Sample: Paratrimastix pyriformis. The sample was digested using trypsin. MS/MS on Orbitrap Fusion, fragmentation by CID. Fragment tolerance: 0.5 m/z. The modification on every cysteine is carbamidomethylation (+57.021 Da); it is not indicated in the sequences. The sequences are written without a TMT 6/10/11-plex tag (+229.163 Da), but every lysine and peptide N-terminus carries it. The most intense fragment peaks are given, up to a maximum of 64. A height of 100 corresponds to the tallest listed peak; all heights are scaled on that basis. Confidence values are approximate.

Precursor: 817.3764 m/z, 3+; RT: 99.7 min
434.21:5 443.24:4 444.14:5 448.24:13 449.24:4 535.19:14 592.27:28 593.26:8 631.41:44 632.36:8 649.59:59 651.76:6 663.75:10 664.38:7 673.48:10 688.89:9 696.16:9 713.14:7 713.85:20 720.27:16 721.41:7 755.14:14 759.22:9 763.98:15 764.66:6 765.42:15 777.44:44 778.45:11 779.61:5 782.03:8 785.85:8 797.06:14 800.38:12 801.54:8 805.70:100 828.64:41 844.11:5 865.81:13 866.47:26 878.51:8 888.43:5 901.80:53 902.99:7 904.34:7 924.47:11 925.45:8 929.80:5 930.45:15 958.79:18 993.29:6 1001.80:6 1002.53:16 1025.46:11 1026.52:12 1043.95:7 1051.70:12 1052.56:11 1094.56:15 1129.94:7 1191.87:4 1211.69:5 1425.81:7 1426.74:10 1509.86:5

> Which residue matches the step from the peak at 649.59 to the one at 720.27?
Observed difference: 70.68. Matching residue: alanine (A). Residue mass: 71.04.

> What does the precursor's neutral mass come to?
2449.107 Da; that is (m/z − 1.00728) times 3.

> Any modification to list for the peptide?
Nope.

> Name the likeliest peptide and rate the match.
1. QLCPCYCDVTFGAGGSTTAR: 0.99

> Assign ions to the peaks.
649.59 is y7 | 901.80 is b13²⁺ | 631.41 is b3 | 777.44 is y9 | 828.64 is b11-H2O²⁺ | 592.27 is y6 | 958.79 is b15²⁺ | 720.27 is y8 | 763.98 is b10²⁺ | 755.14 is b10-H2O²⁺ | 535.19 is y5 | 448.24 is y4 | 865.81 is b12²⁺ | 1051.70 is b6 | 924.47 is y10 | 778.45 is y9 iso1 | 1025.46 is y11 | 663.75 is b8²⁺ | 632.36 is b3 iso1 | 782.03 is y15²⁺ | 925.45 is y10 iso1 | 593.26 is y6 iso1 | 721.41 is y8 iso1 | 1425.81 is b9 | 888.43 is b5 | 1211.69 is b7 | 449.24 is y4 iso1 | 443.24 is a2